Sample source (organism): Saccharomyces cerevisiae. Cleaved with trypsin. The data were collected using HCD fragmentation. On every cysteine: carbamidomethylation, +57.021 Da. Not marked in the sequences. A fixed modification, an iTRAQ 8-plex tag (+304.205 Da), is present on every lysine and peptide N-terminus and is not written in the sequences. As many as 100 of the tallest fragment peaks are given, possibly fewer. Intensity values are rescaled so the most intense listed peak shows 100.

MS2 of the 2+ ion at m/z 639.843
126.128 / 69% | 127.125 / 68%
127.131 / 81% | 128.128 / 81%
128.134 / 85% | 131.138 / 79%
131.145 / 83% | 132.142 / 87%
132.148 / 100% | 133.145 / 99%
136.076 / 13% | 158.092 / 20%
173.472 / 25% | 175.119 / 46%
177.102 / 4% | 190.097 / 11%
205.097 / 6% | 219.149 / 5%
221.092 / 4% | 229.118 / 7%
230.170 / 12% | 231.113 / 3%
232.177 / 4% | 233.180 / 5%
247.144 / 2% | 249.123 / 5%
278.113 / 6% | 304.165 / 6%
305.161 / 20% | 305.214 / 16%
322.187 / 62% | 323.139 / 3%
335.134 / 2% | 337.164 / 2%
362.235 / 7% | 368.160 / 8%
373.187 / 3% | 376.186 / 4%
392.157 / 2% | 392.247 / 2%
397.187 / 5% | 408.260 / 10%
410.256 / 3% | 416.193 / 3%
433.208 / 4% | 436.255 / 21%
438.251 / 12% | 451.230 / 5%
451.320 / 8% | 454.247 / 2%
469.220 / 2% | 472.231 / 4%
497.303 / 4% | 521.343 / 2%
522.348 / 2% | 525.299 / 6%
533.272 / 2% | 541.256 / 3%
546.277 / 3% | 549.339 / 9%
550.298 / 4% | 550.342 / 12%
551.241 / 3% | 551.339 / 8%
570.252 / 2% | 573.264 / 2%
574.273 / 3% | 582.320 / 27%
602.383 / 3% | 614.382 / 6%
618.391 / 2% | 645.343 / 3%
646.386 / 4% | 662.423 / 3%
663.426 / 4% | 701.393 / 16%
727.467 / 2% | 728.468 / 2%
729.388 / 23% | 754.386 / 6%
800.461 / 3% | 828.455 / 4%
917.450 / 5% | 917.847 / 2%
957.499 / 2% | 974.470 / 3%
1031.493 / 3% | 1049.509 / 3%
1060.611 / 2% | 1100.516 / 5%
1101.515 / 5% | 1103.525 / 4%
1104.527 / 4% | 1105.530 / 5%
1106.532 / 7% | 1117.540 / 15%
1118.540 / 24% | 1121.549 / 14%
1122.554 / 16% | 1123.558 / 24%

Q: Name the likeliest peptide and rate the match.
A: GYGFVEFR
Reliability: 0.99

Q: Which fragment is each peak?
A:
immonium Y: 136.08
y1-17: 158.09
y1: 175.12
y2-17: 305.16
whole tag: 305.21
y2: 322.19
b1: 362.24
y3: 451.23
a2: 497.30
b2: 525.30
y4-17: 533.27
y4: 550.30
b3: 582.32
a4: 701.39
b4: 729.39
y6: 754.39
a5: 800.46
b5: 828.46
y7: 917.45
b6: 957.50

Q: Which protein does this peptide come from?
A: Nucleolar protein 4 (NOP4, P37838), residues 554 to 561.

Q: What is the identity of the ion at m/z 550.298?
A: The signal at m/z 550.298 corresponds to y4, namely the last 4 residues (VEFR), charge 1+.